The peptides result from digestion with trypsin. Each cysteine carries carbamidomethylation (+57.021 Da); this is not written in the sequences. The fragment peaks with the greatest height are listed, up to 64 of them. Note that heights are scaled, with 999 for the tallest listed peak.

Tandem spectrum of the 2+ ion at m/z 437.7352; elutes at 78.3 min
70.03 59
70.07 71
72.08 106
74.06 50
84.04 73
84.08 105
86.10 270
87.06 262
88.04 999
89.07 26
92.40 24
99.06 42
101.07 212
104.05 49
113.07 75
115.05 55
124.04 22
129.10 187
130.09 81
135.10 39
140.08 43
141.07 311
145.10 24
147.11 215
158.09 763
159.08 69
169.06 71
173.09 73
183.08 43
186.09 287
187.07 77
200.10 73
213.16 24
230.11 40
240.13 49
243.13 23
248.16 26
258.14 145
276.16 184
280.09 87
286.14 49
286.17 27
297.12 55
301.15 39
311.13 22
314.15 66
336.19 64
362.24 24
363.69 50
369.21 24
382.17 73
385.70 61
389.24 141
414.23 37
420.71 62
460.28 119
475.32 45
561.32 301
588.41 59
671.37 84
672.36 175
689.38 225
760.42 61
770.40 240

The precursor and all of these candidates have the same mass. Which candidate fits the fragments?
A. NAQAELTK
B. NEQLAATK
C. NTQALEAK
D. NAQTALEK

D

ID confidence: 99%
Matched peaks: 147.11 is y1, 276.16 is y2, 389.24 is y3, 460.28 is y4, 561.32 is y5, 689.38 is y6, 760.42 is y7, 186.09 is b2, 314.15 is b3, 129.10 is y1-H2O, 130.09 is y1-NH3, 258.14 is y2-H2O, 671.37 is y6-H2O, 672.36 is y6-NH3, 336.19 is y6-H2O++, 169.06 is b2-NH3, 297.12 is b3-NH3, 87.06 is a1, 158.09 is a2, 145.10 is internal TA-CO, 173.09 is internal TA, 200.10 is internal AQ, 230.11 is internal QT, 243.13 is internal LE, 301.15 is internal AQT, 74.06 is imm T, 84.04 is imm E-H2O, 84.08 is imm K-NH3, 86.10 is imm L/I, 101.07 is imm Q